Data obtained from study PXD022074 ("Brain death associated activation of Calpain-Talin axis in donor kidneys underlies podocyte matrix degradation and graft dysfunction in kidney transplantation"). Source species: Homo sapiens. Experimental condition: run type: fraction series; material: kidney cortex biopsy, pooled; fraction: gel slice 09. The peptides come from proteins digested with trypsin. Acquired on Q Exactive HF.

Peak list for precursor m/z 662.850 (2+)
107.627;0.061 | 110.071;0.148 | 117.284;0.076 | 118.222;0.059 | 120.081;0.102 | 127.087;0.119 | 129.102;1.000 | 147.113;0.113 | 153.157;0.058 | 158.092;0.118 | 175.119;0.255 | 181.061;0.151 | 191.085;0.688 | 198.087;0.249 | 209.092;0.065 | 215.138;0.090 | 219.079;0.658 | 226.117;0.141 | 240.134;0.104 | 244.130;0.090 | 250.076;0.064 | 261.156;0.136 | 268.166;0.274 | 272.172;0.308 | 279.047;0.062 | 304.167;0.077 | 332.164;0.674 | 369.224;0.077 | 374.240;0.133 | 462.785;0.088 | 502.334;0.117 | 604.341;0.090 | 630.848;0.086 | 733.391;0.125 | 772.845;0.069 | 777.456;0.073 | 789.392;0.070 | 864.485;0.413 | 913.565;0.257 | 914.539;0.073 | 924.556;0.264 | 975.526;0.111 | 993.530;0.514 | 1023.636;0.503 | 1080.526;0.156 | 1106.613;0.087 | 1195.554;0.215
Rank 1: M[+15.9949]AIESAGFKLNK
Chance of being right: 99%
Other possibilities: none found
Chemical formula: C58H97N15O18S
Backbone bonds with an ion: 8 of 11
Taxon: Homo sapiens
Measured neutral mass: 1323.685 Da
Order taken from the database: M1-A2, A6-F8
Fragment ions:
- Imm-F, 120.081
- y_1-H2O, 129.102
- y_1, 147.113
- a_2, 191.085
- b_2, 219.079
- y_2-NH3, 244.130
- y_2, 261.156
- b_3-CH4SO, 268.166
- a_3, 304.167
- b_3, 332.164
- y_3, 374.240
- y_4, 502.334
- prec-CH4SO++, 630.848
- y_7, 777.456
- y_8, 864.485
- y_9-H2O, 975.526
- y_9, 993.530
- y_10, 1106.613